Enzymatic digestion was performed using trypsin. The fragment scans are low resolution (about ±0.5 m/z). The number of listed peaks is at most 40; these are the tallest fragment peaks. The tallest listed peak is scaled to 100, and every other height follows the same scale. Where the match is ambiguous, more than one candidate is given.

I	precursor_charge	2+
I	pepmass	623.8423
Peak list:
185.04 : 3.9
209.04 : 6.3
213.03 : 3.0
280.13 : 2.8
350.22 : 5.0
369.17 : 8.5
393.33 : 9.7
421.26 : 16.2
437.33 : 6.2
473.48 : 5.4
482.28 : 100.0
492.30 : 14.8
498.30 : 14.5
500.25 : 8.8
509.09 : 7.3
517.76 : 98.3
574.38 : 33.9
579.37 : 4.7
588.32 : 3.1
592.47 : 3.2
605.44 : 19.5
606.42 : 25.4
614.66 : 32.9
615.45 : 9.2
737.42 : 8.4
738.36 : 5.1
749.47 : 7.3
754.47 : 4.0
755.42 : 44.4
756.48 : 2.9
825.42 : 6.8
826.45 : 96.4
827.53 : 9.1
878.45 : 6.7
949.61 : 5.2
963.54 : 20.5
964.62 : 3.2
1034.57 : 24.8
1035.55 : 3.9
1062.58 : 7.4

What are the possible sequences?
{"VLAHAQEEAIR[+10.0083]": 0.99}

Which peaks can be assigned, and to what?
y4 498.30, y6 755.42, y7 826.45, y8 963.54, y8(2+) 482.28, y9 1034.57, y9(2+) 517.76, y10(2+) 574.38, b4 421.26, b5 492.30, b7 749.47, b8 878.45, b9 949.61, b10 1062.58, y2-H2O 280.13, y6-H2O 737.42, a4 393.33, a6 592.47, y3 or y6-H2O(2+) 369.17, parent-H2O(2+) 614.66, y6+i 756.48, y7+i 827.53, y8+i 964.62, y9+i 1035.55

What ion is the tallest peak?
That's y8(2+) at m/z 482.28, in other words the last 8 residues (HAQEEAIR), charge 2+.

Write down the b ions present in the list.
b4, b5, b7, b8, b9 and b10.